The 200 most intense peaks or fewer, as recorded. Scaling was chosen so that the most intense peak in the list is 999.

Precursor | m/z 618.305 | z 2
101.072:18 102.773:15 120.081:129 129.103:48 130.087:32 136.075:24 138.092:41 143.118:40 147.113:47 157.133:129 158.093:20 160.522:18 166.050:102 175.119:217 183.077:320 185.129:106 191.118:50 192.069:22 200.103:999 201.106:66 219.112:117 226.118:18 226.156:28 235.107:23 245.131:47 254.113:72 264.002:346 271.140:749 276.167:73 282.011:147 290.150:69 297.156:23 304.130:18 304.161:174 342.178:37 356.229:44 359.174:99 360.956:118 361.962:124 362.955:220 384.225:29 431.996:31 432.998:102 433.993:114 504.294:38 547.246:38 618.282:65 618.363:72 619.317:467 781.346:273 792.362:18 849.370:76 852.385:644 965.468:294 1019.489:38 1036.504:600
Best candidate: AQAIAYANEER
Chance of being right: 0.99
Elemental formula: C52H82N16O19
Intensity explained: 61%
Protein match: ATP phosphoribosyltransferase regulatory subunit (hisZ, O34459)
Taxon: Bacillus subtilis
Residues whose order the peaks leave open: A1-Q2, Y6-A7, N8-E9
Labelled peaks:
m/z 175.119: y1 +R
m/z 304.161: y2 +E
m/z 547.246: y4 +NE
m/z 781.346: y6 +YA
m/z 852.385: y7 +A
m/z 965.468: y8 +I
m/z 1036.504: y9 +A
m/z 200.103: b2 +AQ
m/z 271.140: b3 +A
m/z 384.225: b4 +I
m/z 158.093: y1-NH3
m/z 183.077: b2-NH3
m/z 254.113: b3-NH3
m/z 356.229: a4
m/z 157.133: AI-CO internal
m/z 185.129: AI internal
m/z 235.107: AY internal
m/z 101.072: imm. Q
m/z 136.075: imm. Y
m/z 201.106: b2+i

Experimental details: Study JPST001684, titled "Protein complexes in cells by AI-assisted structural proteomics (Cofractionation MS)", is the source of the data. Taxonomy: Bacillus subtilis subsp. subtilis str. 168. Proteins were proteolysed with trypsin. Data acquired on Q Exactive.